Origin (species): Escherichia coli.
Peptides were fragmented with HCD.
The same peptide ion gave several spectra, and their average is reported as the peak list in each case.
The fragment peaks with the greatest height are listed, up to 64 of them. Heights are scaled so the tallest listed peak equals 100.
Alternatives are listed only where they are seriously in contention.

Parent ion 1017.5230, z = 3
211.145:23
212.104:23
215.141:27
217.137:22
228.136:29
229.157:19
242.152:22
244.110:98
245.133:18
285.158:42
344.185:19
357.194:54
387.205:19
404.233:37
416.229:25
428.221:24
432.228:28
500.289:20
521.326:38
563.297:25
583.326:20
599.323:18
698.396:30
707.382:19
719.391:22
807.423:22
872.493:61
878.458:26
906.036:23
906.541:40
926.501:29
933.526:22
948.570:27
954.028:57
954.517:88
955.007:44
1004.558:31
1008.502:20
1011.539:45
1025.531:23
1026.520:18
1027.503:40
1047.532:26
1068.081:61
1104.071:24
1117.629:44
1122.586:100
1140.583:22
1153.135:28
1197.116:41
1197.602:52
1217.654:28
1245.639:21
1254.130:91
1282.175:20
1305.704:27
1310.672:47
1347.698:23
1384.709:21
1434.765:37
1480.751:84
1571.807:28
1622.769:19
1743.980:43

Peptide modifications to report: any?
The answer is no.

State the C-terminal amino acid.
Arginine, R.

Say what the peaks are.
521.326 = y4; 707.382 = y6; 948.570 = y8; 1434.765 = y12; 1743.980 = y15; 872.493 = y15(2+); 954.028 = y16(2+); 1011.539 = y17(2+); 1068.081 = y18(2+); 1117.629 = y19(2+); 1153.135 = y20(2+); 1217.654 = y21(2+); 1282.175 = y22(2+); 1347.698 = y23(2+); 244.110 = b2; 357.194 = b3; 954.517 = y16(2+) isotope; 955.007 = y16(2+) 2nd isotope

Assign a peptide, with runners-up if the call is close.
1. GWLMEEAVLDYPLVEELDKIADKFAR, near certain

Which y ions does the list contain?
y4, y6, y8, y12, y15, y16, y17, y18, y19, y20, y21, y22 and y23.

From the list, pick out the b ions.
b2 and b3.

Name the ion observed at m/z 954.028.
The signal at m/z 954.028 corresponds to y16(2+), namely the last 16 residues (YPLVEELDKIADKFAR), charge 2+.

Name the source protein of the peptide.
tRNA pseudouridine synthase C (truC, P0AA41), residues 92 to 117.